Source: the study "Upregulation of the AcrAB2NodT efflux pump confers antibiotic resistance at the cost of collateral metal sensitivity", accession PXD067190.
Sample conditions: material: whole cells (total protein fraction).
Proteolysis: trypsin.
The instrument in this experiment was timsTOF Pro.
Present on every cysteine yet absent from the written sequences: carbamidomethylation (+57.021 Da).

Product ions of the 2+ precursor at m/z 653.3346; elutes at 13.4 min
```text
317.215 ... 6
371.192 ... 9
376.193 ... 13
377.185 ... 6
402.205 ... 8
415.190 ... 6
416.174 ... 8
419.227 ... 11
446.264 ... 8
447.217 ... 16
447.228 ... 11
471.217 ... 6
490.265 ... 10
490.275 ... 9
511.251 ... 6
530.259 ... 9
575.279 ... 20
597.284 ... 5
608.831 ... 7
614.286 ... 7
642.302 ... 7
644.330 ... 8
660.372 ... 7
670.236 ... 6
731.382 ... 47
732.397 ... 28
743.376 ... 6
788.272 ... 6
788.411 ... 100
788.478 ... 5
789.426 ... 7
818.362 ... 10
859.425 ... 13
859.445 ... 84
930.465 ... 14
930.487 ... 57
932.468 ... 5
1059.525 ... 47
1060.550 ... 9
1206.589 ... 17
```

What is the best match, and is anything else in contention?
VFEAAGPTSEVAK, near certain, 99%

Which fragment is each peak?
ion	m/z
y3+	317.22
b3+	376.19
a4+	419.23
y4+	446.26
b4+	447.23
y11++	530.26
b6+	575.28
precursor-H2O++	644.33
y7+	731.38
y8+	788.41
y9+	859.45
y10+	930.49
y11+	1059.53
y12+	1206.59

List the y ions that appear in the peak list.
y3, y4, y7, y8, y9, y10, y11 and y12.

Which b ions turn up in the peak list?
b3, b4 and b6.

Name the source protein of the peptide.
Thioredoxin (B7Z12_01715, A0A258DDM8), residues 275 to 287; the same sequence is also encoded elsewhere (other genes: 1).